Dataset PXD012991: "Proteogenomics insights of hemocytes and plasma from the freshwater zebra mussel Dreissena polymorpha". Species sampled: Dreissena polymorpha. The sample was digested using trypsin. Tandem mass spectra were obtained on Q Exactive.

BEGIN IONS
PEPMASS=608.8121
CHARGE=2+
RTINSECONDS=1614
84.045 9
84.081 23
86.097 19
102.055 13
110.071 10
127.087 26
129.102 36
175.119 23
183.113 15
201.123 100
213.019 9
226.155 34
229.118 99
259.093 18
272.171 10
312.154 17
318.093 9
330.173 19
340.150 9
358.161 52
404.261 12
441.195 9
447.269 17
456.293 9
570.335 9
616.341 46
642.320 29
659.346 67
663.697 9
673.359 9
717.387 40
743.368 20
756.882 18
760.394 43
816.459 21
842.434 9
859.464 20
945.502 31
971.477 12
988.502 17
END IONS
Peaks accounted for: {"175.119": "y1", "447.269": "y3", "659.346": "y5", "330.173": "y5^2", "760.394": "y6", "859.464": "y7", "988.502": "y8", "229.118": "b2", "358.161": "b3", "642.320": "y5-NH3", "743.368": "y6-NH3", "842.434": "y7-NH3", "971.477": "y8-NH3", "340.150": "b3-H2O", "201.123": "a2", "259.093": "internal-EE", "84.045": "immonium E-H2O", "102.055": "immonium E"}
Putative IDs: {"VEEVTPDK[+43.0058]TR": 0.85}
Mods: carbamylation on K8
Calculated monoisotopic mass: 1215.6095 Da
Explained intensity: 58%
Cleavages seen: 6 of 9
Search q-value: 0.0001
Protein: 60S ribosomal protein L18a (DPMN_117837, A0A9D4GGG1)
Observed mass: 1215.610 Da